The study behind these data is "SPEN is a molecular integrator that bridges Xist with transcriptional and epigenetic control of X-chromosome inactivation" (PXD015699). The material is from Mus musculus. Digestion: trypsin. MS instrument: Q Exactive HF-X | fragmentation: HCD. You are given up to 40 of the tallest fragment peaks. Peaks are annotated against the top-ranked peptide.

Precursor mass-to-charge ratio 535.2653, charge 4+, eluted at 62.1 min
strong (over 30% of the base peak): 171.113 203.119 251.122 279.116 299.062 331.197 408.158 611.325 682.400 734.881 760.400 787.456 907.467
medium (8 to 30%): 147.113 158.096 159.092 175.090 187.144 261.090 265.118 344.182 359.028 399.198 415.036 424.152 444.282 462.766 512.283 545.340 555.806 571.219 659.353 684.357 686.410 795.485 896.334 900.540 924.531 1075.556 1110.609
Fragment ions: 147.113 is y(1)+ +K | 545.340 is y(4)+ +RLE | 682.400 is y(5)+ +H | 795.485 is y(6)+ +L | 924.531 is y(7)+ +E | 462.766 is y(7)++ | 1110.609 is y(8)+ +W | 555.806 is y(8)++ | 684.357 is y(10)++ +EQ | 734.881 is y(11)++ +T | 279.116 is b(2)+ +FM | 408.158 is b(3)+ +E | 571.219 is b(4)+ +Y | 611.325 is y(9)-NH3++ | 251.122 is a(2)+ | 424.152 is MEY internal | 159.092 is imm. W
Interpretation: FMEYVTEQWELHRLEK
Confidence in the match: very high
Runners-up: none found
Modified residues: none; Elemental formula: C98H144N24O28S; Monoisotopic mass: 2137.0303 Da; Precursor error: +0.9 ppm; Share of listed intensity explained: 39%; Bond coverage: 11 of 15; From protein: Protein regulator of cytokinesis 1 (Prc1, Q99K43); Position in protein: 428-443; Observed mass: 2137.032 Da
Probably co-isolated: GIITEIIPSK (2+), giving 171.113 is b(2)+ | 331.197 is y(3)+ | 444.282 is y(4)+ | 686.410 is y(6)+ | 787.456 is y(7)+ | 900.540 is y(8)+